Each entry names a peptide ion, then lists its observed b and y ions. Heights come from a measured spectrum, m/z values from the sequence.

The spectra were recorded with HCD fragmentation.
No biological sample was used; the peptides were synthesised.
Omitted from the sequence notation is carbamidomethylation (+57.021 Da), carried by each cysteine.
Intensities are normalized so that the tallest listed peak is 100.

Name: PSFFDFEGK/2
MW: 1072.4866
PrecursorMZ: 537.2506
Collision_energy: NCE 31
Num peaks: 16
147.113 58 y1
185.092 87 b2
204.134 80 y2
332.160 15 b3
333.177 31 y3
371.674 1 y6(2+)
445.208 2 y7(2+)
479.229 4 b4
480.245 41 y4
594.256 14 b5
595.272 52 y5
742.341 49 y6
870.367 4 b7
889.409 61 y7
927.388 1 b8
976.441 100 y8

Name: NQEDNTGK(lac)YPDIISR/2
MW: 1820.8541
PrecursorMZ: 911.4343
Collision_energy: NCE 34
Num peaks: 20
175.119 19 y1
243.109 34 b2
262.151 21 y2
372.151 11 b3
375.235 23 y3
487.178 7 b4
488.319 43 y4
601.221 3 b5
603.346 6 y5
700.399 100 y6
702.269 4 b6
759.290 3 b7
863.462 67 y7
1063.578 18 y8
1120.600 70 y9
1122.470 1 b9
1221.647 27 y10
1335.690 28 y11
1450.717 28 y12
1579.760 25 y13

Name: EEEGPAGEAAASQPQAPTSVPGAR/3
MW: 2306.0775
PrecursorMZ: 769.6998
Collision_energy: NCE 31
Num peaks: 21
175.119 72 y1
259.092 5 b2
303.178 20 y3
392.719 32 y8(2+)
400.230 40 y4
499.299 6 y5
540.793 51 y11(2+)
586.331 5 y6
613.246 2 b6
687.378 10 y7
784.431 100 y8
799.310 13 b8
855.468 48 y9
870.348 6 b9
883.445 9 y19(2+)
941.385 11 b10
983.527 3 y10
1012.422 6 b11
1080.580 64 y11
1099.454 11 b12
1227.512 14 b13

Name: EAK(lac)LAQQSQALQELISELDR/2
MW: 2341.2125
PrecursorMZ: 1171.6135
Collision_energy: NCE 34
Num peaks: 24
175.119 36 y1
201.087 2 b2
290.146 12 y2
401.203 100 b3
403.230 17 y3
514.287 10 b4
532.273 8 y4
585.324 10 b5
619.305 58 y5
713.383 6 b6
732.389 24 y6
841.441 2 b7
845.473 25 y7
974.515 25 y8
1084.558 4 b19(2+)
1102.574 28 y9
1215.658 27 y10
1286.695 28 y11
1414.754 19 y12
1501.786 48 y13
1629.844 21 y14
1757.903 16 y15
1828.940 18 y16
1942.024 5 y17

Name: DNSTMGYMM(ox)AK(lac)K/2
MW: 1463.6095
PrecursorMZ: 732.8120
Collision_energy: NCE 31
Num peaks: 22
147.113 48 y1
230.077 90 b2
317.109 18 b3
347.229 36 y2
418.157 11 b4
418.266 31 y3
430.206 4 y6(2+)
458.717 1 y7(2+)
524.237 6 y8(2+)
549.197 3 b5
565.301 29 y4
574.761 2 y9(2+)
606.219 1 b6
675.299 3 y11(2+)
696.342 36 y5
769.282 2 b7
859.405 24 y6
916.427 100 y7
1047.467 52 y8
1118.395 1 b10
1148.515 20 y9
1235.547 12 y10

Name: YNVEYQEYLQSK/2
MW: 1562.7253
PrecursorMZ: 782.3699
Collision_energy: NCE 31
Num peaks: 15
147.113 86 y1
234.145 25 y2
278.114 100 b2
362.203 11 y3
377.182 39 b3
475.287 14 y4
506.225 3 b4
638.351 13 y5
767.393 12 y6
797.346 4 b6
895.452 9 y7
1058.515 34 y8
1187.558 24 y9
1202.536 6 b9
1286.626 16 y10

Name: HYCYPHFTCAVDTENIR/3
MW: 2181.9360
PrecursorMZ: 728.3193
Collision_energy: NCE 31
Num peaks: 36
175.119 52 y1
288.203 12 y2
301.130 65 b2
361.142 6 b5(2+)
402.246 9 y3
429.671 100 b6(2+)
461.160 6 b3
503.205 28 b7(2+)
531.289 7 y4
539.253 16 y9(2+)
553.729 23 b8(2+)
589.777 1 y10(2+)
624.224 41 b4
632.336 58 y5
633.745 13 b9(2+)
669.263 19 b10(2+)
718.797 4 b11(2+)
721.276 22 b5
731.841 14 y12(2+)
747.363 66 y6
776.311 5 b12(2+)
780.367 31 y13(2+)
826.835 4 b13(2+)
846.432 69 y7
858.335 11 b6
891.356 3 b14(2+)
917.469 28 y8
941.914 18 y15(2+)
948.377 2 b15(2+)
1005.404 4 b7
1023.446 11 y16(2+)
1077.499 28 y9
1178.547 61 y10
1325.615 29 y11
1462.674 1 y12
1559.727 2 y13

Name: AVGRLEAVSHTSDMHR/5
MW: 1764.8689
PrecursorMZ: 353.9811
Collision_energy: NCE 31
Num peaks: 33
156.593 17 y2(2+)
171.113 27 b2
175.119 74 y1
192.621 1 b4(2+)
222.113 100 y3(2+)
228.134 2 b3
279.626 2 y4(2+)
295.133 20 y7(3+)
312.178 58 y2
313.685 7 b6(2+)
324.143 25 y8(3+)
357.166 9 y9(3+)
373.666 14 y6(2+)
380.845 7 y10(3+)
384.235 1 b4
441.893 1 b13(3+)
442.196 30 y7(2+)
443.218 20 y3
485.712 47 y8(2+)
513.588 5 y13(3+)
531.260 1 b15(3+)
532.595 37 y14(3+)
535.246 16 y9(2+)
558.245 14 y4
570.764 14 y10(2+)
626.362 27 b6
645.277 24 y5
662.336 2 b13(2+)
697.399 1 b7
746.325 39 y6
796.468 1 b8
883.384 1 y7
970.416 3 y8